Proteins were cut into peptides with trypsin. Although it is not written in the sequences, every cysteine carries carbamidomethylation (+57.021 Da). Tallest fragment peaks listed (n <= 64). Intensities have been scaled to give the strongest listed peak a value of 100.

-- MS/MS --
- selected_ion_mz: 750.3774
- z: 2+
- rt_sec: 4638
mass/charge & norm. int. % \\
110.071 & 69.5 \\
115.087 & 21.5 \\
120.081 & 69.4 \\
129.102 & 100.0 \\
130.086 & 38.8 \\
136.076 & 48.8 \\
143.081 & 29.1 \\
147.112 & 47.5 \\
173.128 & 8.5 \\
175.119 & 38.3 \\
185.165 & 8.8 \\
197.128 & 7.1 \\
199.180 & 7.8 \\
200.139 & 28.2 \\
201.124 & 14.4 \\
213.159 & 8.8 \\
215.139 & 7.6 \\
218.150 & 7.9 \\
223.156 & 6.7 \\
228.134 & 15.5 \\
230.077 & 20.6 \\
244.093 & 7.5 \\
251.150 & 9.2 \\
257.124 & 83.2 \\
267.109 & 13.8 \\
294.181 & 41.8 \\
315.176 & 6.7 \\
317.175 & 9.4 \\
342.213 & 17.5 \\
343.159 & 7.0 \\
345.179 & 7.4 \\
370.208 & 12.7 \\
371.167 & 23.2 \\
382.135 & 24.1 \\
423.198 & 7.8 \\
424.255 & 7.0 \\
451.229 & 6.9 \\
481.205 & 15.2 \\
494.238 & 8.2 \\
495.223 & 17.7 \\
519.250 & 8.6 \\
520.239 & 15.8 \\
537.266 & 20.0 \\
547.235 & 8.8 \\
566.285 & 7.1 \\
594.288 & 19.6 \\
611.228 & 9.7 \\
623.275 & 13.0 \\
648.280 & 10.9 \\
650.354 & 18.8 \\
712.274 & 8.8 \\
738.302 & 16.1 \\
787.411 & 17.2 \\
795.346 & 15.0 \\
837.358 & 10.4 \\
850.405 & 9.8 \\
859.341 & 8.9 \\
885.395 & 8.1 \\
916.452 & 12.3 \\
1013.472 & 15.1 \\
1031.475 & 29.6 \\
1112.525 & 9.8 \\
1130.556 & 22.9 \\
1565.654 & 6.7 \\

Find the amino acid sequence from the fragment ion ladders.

The precursor at m/z 750.3774 with charge 2+ has a neutral mass of 1498.740 Da.

The y ions, taken from the C-terminus, build up from water plus a proton (19.018):
y1 147.112: +128.094 = K
y2 294.181: +147.069 = F
y4 537.266: +243.085 = a gap that could be D + Q, or E + N, or G + W
y5 650.354: +113.088 = L/I
y6 787.411: +137.057 = H
y7 916.452: +129.041 = E
y8 1031.475: +115.023 = D
y9 1130.556: +99.081 = V
From the end of the y ladder to the whole peptide (MH+): 369.19 = a gap, not read here

b-ion ladder, read starting at the N-terminus, from a single proton (1.007):
b2 143.081: +142.074 = possibly A + A
b3 257.124: +114.043 = N
b4 370.208: +113.084 = L/I
b ion 850.405: +480.197 = a gap, not read here

Reading, N- to C-terminus: <142.074>NLVDEHL<243.085>FK (unresolved stretches are given as masses). L stands for leucine or isoleucine, which have the same mass.

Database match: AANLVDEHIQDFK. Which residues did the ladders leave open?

142.074 Da is AA, whose residues add up to 142.074.
243.085 Da is QD, whose residues add up to 243.086.
Whole peptide: calculated 1498.742 Da, measured 1498.740.

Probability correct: 0.99
Annotated peaks: y1 147.112, y2 294.181, y4 537.266, y5 650.354, y6 787.411, y7 916.452, y8 1031.475, y9 1130.556, b2 143.081, b3 257.124, b4 370.208, b8 850.405, y1-H2O 129.102, y1-NH3 130.086, y4-NH3 520.239, y8-H2O 1013.472, a2 115.087, a4 342.213, internal LV-CO 185.165, internal NL-CO 200.139, internal LV 213.159, internal HI-CO 223.156, internal NL 228.134, internal QD 244.093, internal HI 251.150, internal EH 267.109, internal DEH 382.135, internal VDEH 481.205, internal HIQD 494.238, internal DEHI 495.223, imm. H 110.071, imm. F 120.081